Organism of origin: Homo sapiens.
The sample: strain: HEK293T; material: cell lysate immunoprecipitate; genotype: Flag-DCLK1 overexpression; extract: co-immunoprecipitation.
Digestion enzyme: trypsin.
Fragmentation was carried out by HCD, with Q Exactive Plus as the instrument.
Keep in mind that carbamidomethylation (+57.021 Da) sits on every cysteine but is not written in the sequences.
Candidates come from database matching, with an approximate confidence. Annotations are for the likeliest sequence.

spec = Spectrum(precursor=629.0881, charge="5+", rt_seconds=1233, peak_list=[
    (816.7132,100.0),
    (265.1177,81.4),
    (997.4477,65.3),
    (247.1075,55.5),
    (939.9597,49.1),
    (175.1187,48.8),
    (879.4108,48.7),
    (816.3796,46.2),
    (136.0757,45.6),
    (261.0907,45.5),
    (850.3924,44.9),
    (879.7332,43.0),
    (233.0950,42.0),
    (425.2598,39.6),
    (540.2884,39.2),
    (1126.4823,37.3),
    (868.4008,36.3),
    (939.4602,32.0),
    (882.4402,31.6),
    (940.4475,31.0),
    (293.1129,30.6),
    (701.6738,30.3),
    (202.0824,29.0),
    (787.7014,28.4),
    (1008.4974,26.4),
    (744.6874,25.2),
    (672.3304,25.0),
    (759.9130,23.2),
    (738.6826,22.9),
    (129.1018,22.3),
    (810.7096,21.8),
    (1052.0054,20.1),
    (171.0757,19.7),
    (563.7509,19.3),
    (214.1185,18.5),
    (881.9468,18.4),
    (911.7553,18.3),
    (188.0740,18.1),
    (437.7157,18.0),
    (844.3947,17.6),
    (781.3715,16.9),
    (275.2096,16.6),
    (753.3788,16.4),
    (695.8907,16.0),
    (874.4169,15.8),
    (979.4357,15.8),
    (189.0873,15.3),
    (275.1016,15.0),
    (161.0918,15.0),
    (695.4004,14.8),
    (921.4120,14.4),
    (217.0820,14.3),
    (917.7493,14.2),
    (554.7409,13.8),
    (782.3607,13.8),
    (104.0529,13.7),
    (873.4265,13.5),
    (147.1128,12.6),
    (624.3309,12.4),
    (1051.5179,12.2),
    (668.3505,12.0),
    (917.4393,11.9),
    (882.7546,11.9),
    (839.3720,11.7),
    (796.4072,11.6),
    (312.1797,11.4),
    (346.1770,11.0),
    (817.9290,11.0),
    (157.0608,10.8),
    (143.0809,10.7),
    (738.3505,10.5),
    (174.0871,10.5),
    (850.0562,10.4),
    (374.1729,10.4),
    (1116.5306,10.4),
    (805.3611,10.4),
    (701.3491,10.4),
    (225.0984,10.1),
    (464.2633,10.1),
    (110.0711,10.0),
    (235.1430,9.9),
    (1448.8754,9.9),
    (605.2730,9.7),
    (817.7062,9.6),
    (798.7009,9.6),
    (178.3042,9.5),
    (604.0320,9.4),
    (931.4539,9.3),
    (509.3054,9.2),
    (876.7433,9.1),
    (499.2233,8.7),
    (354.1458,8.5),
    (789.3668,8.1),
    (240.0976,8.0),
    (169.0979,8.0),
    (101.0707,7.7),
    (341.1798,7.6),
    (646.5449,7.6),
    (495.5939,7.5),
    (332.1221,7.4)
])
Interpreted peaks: 175.1187 y1, 312.1797 y2, 425.2598 y3, 540.2884 y4, 668.3505 y5, 796.4072 y6, 695.8907 y11^2+, 464.2633 y11^3+, 817.9290 y13^2+, 882.4402 y14^2+, 939.9597 y15^2+, 1008.4974 y16^2+, 1052.0054 y17^2+, 701.6738 y17^3+, 1116.5306 y18^2+, 744.6874 y18^3+, 787.7014 y19^3+, 816.7132 y20^3+, 850.3924 y21^3+, 879.4108 y22^3+, 917.4393 y23^3+, 293.1129 b2, 1126.4823 b10, 873.4265 y14-H2O^2+, 931.4539 y15-NH3^2+, 275.1016 b2-H2O, 374.1729 b3-H2O, 265.1177 a2, 354.1458 int ESH, 101.0707 Imm-Q, 110.0711 Imm-H, 136.0757 Imm-Y
Best hit: EYVNSTSEESHDEDEIRPVQ[+0.9840]QQDLHR
Certainty: 0.40
Close rivals: EYVNSTSEESHDEDEIRPVQQQDLHR via the M+1 peak, 0.30; EYVNSTSEESHDEDEIRPVQQ[+0.9840]QDLHR, 0.10
Neutral mass: 3140.404 Da